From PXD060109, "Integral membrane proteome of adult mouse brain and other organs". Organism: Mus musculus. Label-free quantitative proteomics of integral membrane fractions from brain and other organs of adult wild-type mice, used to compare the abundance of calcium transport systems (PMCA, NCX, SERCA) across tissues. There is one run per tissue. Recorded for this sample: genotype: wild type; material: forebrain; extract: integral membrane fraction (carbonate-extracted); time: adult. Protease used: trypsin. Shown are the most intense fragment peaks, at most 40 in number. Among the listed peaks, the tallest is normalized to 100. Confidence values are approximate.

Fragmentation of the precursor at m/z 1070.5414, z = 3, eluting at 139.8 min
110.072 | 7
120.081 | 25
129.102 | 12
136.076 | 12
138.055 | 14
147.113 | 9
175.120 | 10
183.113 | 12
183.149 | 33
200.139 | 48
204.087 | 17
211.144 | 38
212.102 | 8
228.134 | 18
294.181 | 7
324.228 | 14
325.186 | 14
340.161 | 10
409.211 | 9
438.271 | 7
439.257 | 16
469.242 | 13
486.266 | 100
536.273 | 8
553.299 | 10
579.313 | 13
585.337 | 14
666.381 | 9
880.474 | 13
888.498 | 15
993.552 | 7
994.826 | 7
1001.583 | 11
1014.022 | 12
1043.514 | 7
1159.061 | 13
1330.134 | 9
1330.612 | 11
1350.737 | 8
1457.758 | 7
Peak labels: {"110.072": "imm(H)", "120.081": "imm(F)", "129.102": "y1-H2O", "136.076": "imm(Y)", "147.113": "y1", "183.149": "internal LP-CO", "200.139": "a2", "211.144": "internal LP", "212.102": "internal PN", "228.134": "b2", "324.228": "internal LPL", "325.186": "b3", "340.161": "internal PNQ", "438.271": "b4", "439.257": "internal PLID", "469.242": "y4-NH3", "486.266": "y4", "553.299": "internal PLIDN", "585.337": "y5", "666.381": "b6", "888.498": "y8", "994.826": "y26^3+", "1001.583": "y9", "1043.514": "y18^2+", "1159.061": "y20^2+", "1330.134": "y23^2+", "1350.737": "y12"}
Peptide: NLPLIDNIC[+57.0215]AYANSYHSYVIGFVVPNQK
Reliability: 90%
Close rivals: n/a
PTMs: carbamidomethylation on C9
Chemical formula: C147H221N37O42S
Matched intensity: 78%
Bonds covered: 13 of 27
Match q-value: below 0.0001
From protein: Fatty acid CoA ligase Acsl3 (Acsl3, Q9CZW4)
Species: Mus musculus
Measured neutral mass: 3208.602 Da
Stretches of unproven order: N1-L2, N7-I8, C9-A10, Y11-H16, S17-V19, G21-V23, P25-Q27